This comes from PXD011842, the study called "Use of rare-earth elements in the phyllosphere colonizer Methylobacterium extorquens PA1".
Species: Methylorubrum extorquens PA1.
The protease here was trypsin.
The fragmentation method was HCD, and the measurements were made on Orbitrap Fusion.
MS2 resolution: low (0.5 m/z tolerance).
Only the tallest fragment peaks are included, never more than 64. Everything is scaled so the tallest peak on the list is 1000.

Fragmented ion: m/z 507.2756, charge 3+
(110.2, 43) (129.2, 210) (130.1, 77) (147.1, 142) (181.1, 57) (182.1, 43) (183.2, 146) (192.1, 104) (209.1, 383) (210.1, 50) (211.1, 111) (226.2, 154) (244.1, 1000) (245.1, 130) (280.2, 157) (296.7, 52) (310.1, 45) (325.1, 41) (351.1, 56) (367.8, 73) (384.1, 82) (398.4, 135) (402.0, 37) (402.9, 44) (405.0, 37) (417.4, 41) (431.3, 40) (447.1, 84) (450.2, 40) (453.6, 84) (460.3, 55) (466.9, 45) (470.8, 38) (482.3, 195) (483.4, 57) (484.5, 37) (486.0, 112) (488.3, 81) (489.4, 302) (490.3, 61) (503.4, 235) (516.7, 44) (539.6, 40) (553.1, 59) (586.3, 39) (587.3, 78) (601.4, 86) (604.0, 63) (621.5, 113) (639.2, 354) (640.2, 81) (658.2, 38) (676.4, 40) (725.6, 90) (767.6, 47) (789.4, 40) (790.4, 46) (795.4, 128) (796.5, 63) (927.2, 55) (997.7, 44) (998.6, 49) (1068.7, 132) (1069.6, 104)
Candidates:
1. AHAAHIGHPIVGDPK (prob. 99%)
Calculated mass: 1518.8055 Da
Error: -0.4 ppm
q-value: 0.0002
Neutral mass: 1518.805 Da
Labelled peaks:
110.2: imm(H)
129.2: y1-H2O
147.1: y1
181.1: a2
192.1: b2-NH3
209.1: b2
226.2: y2-H2O
244.1: y2
280.2: b3
351.1: b4
398.4: b8++
447.1: b9++
488.3: b5
503.4: b10++
601.4: b6
639.2: b13++
795.4: b8
796.5: b8 iso1